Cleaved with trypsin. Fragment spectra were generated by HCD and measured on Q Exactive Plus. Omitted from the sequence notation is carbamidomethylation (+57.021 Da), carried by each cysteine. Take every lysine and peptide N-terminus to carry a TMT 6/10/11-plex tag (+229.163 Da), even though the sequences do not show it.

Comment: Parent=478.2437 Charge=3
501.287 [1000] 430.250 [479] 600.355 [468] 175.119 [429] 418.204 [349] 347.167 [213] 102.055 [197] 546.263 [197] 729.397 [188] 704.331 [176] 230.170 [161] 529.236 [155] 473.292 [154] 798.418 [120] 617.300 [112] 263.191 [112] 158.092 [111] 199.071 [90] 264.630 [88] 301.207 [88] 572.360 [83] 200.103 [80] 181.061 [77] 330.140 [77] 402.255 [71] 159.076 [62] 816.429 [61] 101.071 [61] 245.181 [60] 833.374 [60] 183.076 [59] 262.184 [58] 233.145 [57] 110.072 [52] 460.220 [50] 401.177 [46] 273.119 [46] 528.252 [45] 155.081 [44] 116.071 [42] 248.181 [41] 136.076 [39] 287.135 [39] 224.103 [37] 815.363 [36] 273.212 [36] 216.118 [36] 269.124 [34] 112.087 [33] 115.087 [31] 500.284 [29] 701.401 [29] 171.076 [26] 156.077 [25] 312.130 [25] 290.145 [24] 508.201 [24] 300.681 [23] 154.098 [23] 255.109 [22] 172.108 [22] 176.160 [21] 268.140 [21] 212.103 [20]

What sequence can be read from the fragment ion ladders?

The precursor m/z of 478.2437 at charge 3+ translates to a neutral mass of 1431.709 Da.

We read the y series from the C-terminus, starting from water plus a proton (19.018):
y1 175.119: +156.101 = R
y2 290.145: +115.026 = D
y3 347.167: +57.022 = G
y4 418.204: +71.037 = A
y5 546.263: +128.059 = Q
y6 617.300: +71.037 = A
y7 704.331: +87.031 = S
y8 833.374: +129.043 = E
Delta mass, final y ion to intact peptide (MH+): 599.34 = an unresolved gap

We read the b series from the N-terminus, starting from a proton (1.007):
b1 301.207: +300.200 = A with the terminal +229.16
b2 430.250: +129.043 = E
b3 501.287: +71.037 = A
b4 600.355: +99.068 = V
b5 729.397: +129.042 = E
b6 816.429: +87.032 = S

The spectrum matches AEAVESAQAGDR, whose calculated mass is 1431.716 Da.

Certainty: 99%
What each peak is: 175.12 (y1), 290.15 (y2), 347.17 (y3), 418.20 (y4), 546.26 (y5), 617.30 (y6), 704.33 (y7), 833.37 (y8), 301.21 (b1), 430.25 (b2), 501.29 (b3), 600.36 (b4), 729.40 (b5), 816.43 (b6), 158.09 (y1-17), 273.12 (y2-17), 330.14 (y3-17), 401.18 (y4-17), 528.25 (y5-18), 529.24 (y5-17), 264.63 (y5-18^2+), 815.36 (y8-18), 798.42 (b6-18), 273.21 (a1), 402.26 (a2), 473.29 (a3), 572.36 (a4), 701.40 (a5), 159.08 (internal-SA), 172.11 (internal-AQ-28), 200.10 (internal-AQ), 269.12 (internal-SAQ-18), 287.14 (internal-SAQ), 101.07 (Imm-Q), 102.06 (Imm-E), 112.09 (Imm-R-17), 230.17 (intact tag)